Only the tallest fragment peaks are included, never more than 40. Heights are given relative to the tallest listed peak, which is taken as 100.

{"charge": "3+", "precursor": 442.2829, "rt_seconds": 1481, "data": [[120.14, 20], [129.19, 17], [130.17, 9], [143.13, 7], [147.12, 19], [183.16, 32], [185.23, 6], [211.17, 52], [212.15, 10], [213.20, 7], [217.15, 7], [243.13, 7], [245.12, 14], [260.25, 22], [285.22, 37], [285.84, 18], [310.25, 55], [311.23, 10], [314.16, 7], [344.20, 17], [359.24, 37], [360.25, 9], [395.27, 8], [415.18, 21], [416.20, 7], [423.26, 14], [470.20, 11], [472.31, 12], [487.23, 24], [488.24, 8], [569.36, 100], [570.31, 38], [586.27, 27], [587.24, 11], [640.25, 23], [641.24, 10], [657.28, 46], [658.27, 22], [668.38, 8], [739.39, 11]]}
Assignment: KNPFVAVPIVLK (0.99)
Modifications: none
Elemental formula: C65H109N15O14
From protein: Paired amphipathic helix protein Sin3a (Sin3A, A0A0B4K765)
Order not shown by the fragments: K1-F4
Marked peaks:
mz,ion
120.14,imm. F
147.12,y1
260.25,y2
285.22,y5++
359.24,y3
360.25,y3 isotope
470.20,b4-NH3
472.31,y4
487.23,b4
488.24,b4 isotope
569.36,y5
570.31,y5 isotope
586.27,b5
587.24,b5 isotope
657.28,b6
658.27,b6 isotope
668.38,y6
739.39,y7 or b7-NH3

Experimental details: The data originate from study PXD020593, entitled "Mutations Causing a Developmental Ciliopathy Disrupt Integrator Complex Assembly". Species in the dataset: Drosophila melanogaster and Homo sapiens. The sample: strain: S2. The digestion used trypsin. These spectra were measured on Orbitrap Fusion. Low-resolution MS/MS; allow 0.5 m/z on fragment masses.